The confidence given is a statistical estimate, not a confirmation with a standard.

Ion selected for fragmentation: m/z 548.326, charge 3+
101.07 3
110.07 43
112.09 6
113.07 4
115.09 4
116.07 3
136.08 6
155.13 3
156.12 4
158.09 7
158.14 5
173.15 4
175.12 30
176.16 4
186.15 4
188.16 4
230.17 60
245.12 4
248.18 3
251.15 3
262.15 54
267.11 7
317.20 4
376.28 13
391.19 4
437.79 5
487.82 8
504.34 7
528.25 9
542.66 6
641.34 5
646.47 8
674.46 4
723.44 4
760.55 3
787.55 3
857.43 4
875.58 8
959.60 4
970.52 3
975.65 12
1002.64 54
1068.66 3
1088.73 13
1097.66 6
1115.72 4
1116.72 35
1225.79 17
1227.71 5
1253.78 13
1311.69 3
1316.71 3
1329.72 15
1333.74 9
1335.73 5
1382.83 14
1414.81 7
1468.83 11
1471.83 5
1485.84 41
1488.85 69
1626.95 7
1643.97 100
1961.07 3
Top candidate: (+229.16)-SK(+229.16)LSQLHESR [confident, 99%]
Molecular formula: C65[13C]8H125N19[15N]2O21 | Theoretical neutral mass: 1641.9568 Da | Share of listed intensity explained: 38% | Cleavages seen: 9 of 9 | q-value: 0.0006 | Protein match: Epidermal growth factor receptor substrate 15-like 1 (EPS15L1, Q9UBC2) | Species: Homo sapiens | Observed mass: 1641.956 Da
Assigned peaks: 175.12 y(1) +R, 262.15 y(2) +S, 391.19 y(3) +E, 528.25 y(4) +H, 641.34 y(5) +L, 317.20 b(1) +(+229.16)-S, 674.46 b(2) +K(+229.16), 787.55 b(3) +L, 437.79 b(4)++ +S, 1002.64 b(5) +Q, 1115.72 b(6) +L, 158.09 y(1)-NH3, 245.12 y(2)-NH3, 646.47 a(2), 542.66 precursor-NH3+++, 101.07 Q immonium, 110.07 H immonium, 112.09 R-NH3 immonium, 230.17 whole tag

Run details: The biological source of the sample is Homo sapiens. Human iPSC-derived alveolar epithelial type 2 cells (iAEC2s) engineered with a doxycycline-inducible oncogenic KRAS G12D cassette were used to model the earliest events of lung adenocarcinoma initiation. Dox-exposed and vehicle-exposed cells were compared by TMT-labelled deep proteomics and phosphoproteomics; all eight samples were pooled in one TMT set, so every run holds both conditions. Experimental condition: strain: iPSC line with NKX2-1 GFP and SFTPC tdTomato reporters; material: iPSC-derived alveolar epithelial type 2 cells; genotype: doxycycline-inducible KRAS G12D in AAVS1; extract: whole proteome; tmt mix: doxycycline vs vehicle. Enzyme: trypsin. Source instrument: Q Exactive HF-X. Where isotope peaks gave a fragment's charge, it was converted to its singly charged m/z.